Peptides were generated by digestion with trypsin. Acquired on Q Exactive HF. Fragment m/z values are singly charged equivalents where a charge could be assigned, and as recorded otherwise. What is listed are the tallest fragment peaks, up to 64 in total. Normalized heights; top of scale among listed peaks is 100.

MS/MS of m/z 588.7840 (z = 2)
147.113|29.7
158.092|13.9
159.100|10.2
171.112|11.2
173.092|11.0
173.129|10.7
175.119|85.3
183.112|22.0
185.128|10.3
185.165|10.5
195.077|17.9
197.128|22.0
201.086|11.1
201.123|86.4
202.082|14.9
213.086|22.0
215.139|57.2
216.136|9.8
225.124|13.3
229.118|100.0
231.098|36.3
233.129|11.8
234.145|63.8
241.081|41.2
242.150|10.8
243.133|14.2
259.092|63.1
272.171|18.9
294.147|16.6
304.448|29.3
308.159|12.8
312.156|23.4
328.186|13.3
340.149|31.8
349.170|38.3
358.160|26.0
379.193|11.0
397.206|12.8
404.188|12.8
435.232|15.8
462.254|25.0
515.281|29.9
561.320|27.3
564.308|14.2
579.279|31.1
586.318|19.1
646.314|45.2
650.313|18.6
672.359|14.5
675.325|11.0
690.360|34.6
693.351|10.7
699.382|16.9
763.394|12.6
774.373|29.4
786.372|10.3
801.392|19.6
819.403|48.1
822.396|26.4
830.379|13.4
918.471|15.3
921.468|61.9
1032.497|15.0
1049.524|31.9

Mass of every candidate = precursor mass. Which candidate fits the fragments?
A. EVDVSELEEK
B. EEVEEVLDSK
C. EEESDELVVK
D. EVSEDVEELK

B.

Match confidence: firm, 99%
Explained peaks: 147.11 (y1), 216.14 (y2-18), 231.10 (a2), 234.15 (y2), 241.08 (b2-18), 259.09 (b2), 328.19 (int. VLD), 340.15 (b3-18), 349.17 (y3), 358.16 (b3), 462.25 (y4), 561.32 (y5), 672.36 (y6-18), 690.36 (y6), 801.39 (y7-18), 819.40 (y7), 918.47 (y8)